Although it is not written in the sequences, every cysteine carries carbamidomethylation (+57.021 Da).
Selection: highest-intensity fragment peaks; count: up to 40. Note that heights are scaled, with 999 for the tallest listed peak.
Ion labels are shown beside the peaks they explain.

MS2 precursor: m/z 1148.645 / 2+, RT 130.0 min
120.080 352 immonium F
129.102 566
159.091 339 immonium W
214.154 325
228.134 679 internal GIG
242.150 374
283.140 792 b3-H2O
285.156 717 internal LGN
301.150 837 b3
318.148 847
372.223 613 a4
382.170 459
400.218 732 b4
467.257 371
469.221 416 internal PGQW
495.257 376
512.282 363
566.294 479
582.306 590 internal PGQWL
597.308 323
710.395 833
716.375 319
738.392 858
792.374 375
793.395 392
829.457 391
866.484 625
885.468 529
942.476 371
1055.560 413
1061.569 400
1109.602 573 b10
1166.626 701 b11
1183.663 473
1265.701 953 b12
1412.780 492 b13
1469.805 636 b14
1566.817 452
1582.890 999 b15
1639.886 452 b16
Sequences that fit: {"VSNVKPGQWLGVFGIGGLGNLAL": 0.85}
Chemical formula: C107H170N28O28
Calculated monoisotopic mass: 2295.2739 Da
Matched intensity: 50%
Bonds covered: 9 of 22
Organism: Staphylococcus aureus
Residues the ladder does not order: V1-N3, K5-L10, G17-L23

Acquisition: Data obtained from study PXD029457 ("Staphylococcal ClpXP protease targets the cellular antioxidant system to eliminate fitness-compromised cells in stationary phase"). The sample material stems from Staphylococcus aureus. The proteins had been digested by trypsin. Data were collected on Orbitrap Fusion Lumos.